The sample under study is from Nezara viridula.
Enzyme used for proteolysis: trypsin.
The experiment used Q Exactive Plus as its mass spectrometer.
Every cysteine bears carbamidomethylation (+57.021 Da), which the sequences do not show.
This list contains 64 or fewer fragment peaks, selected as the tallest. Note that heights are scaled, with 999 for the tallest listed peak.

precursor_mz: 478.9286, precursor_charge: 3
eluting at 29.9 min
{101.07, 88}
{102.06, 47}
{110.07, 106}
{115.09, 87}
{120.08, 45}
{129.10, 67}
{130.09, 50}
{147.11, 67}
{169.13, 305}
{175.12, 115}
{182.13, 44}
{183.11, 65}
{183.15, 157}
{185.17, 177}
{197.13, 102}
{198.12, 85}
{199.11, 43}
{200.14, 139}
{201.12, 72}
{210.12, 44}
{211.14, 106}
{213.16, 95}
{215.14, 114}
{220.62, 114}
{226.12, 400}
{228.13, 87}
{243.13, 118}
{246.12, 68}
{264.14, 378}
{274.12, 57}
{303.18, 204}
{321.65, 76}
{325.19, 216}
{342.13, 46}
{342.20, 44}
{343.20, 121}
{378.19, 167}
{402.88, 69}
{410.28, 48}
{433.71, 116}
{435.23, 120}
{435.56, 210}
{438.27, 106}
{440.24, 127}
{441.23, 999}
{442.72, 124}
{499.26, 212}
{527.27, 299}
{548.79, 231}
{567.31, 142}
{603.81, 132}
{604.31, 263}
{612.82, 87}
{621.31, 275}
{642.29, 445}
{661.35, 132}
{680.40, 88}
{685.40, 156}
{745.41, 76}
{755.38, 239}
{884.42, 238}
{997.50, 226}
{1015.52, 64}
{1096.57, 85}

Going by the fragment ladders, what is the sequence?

With m/z 478.9286 and charge 3+, the precursor has a neutral mass of 1433.764 Da.

Reading from the C-terminal end, the y series starts at water plus a proton (19.018):
y1 175.12: +156.10 = R
y2 303.18: +128.06 = Q
y3 440.24: +137.06 = H
y4 527.27: +87.03 = S
y5 642.29: +115.02 = D
y6 755.38: +113.09 = L/I
y7 884.42: +129.04 = E
y8 997.50: +113.08 = L/I
y9 1096.57: +99.07 = V
Final y -> MH+: 338.20 = a gap, left open

Starting from a proton (1.007), the b series reads from the N-terminus:
b2 211.14: +210.13 = a gap that could be L/I + P
b4 438.27: +227.13 = a gap that could be A + R, or L/I + N, or Q + V
b6 680.40: +242.13 = a gap that could be E + L/I, or K + N

From b 211.14, y 1096.57 and the neutral mass: 128.07 = Q

That gives <210.13>QVLELDSHQR; these steps do not settle the rest. L is written for L/I.

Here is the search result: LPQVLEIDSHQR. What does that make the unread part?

210.13 = LP (calculated 210.137)
Total: 1433.763 Da calculated, 1433.764 Da from the precursor.

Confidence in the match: 99%
Fragment assignments: 101.07 = imm Q, 102.06 = imm E, 110.07 = imm H, 175.12 = y1, 183.15 = a2, 185.17 = VL-CO internal, 198.12 = PQ-CO internal, 200.14 = QV-CO internal, 211.14 = b2, 213.16 = VL internal, 215.14 = LE-CO internal, 220.62 = y3++, 226.12 = PQ internal, 228.13 = QV internal, 243.13 = LE internal, 264.14 = y4++, 303.18 = y2, 321.65 = y5++, 325.19 = PQV internal, 342.20 = VLE internal, 378.19 = y6++, 410.28 = a4, 433.71 = y7-H2O++, 438.27 = b4, 440.24 = y3, 441.23 = y11+++, 442.72 = y7++, 499.26 = y8++, 527.27 = y4, 548.79 = y9++, 567.31 = PQVLE internal, 603.81 = y10-H2O++, 604.31 = y10-NH3++, 612.82 = y10++, 642.29 = y5, 661.35 = y11++, 680.40 = b6, 755.38 = y6, 884.42 = y7, 997.50 = y8, 1096.57 = y9